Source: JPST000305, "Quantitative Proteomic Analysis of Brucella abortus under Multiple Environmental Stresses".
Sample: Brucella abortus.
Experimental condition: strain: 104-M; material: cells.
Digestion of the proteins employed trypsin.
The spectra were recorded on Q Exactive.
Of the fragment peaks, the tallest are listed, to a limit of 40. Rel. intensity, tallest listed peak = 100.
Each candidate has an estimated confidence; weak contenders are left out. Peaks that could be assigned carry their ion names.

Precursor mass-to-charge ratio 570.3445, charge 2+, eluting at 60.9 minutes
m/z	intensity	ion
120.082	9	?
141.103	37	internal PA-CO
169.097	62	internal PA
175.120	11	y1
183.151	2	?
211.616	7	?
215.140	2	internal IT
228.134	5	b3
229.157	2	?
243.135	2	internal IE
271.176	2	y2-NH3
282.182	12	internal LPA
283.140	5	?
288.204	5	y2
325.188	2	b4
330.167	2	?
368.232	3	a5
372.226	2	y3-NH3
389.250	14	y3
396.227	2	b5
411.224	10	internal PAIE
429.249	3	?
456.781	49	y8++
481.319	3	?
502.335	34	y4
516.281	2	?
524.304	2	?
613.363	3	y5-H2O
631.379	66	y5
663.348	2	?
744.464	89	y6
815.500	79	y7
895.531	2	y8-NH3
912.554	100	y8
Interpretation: GGLPAIEITLR
Conf.: 0.99
Alternative assignments: none in contention
Modified residues: none; Chemical formula: C51H90N14O15; Mass error: +3.0 ppm; Matched intensity: 94%; Bonds covered: 8 of 10; Protein: 2-dehydro-3-deoxy-phosphogluconate aldolase (BruAb2_0084, Q579Z9); Residues: 39-49; Organism: Brucella abortus; Precursor neutral mass: 1138.674 Da; Residues the ladder does not order: G1-L3